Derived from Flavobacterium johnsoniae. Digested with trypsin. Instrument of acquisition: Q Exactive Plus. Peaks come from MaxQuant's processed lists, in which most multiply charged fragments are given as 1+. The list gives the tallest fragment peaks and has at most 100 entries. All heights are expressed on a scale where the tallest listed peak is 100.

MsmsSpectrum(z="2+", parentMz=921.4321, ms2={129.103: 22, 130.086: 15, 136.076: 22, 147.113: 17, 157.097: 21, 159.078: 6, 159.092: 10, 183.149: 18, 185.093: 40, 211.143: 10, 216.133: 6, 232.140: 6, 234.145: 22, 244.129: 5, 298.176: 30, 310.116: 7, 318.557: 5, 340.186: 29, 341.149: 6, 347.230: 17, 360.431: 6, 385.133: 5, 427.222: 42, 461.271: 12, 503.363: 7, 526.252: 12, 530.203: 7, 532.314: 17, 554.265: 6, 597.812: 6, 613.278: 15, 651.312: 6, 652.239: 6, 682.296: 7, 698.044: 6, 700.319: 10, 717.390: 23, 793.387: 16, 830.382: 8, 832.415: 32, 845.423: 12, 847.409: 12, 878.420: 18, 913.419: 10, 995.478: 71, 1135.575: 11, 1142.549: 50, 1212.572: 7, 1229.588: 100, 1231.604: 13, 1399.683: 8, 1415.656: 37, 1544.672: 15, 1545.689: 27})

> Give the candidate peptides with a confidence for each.
SPIEE(cam)SFYDNAANLSK [fairly confident]

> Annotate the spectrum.
1229.588  y11
995.478  y9
1142.549  y10
427.222  b4
185.093  b2
1415.656  y12
832.415  y8
298.176  b3
340.186  int. PIE
717.390  y7
234.145  y2
136.076  Imm-Y
129.103  y1-H2O
157.097  a2
183.149  int. PI-CO
347.230  y3
147.113  y1
532.314  y5
613.278  b5
130.086  y1-NH3
1544.672  y13
461.271  y4
526.252  int. PIEE(cam)
211.143  int. PI
700.319  b6
1212.572  y11-NH3
682.296  b6-H2O
216.133  y2-H2O

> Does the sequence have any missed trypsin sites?
Count: 0.

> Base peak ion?
m/z 1229.588 is y11: the last 11 residues (SFYDNAANLSK), charge 1+.

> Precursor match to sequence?
Error in ppm: +0.9 (calculated m/z 921.4312).

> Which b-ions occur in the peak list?
b2, b3, b4, b5 and b6.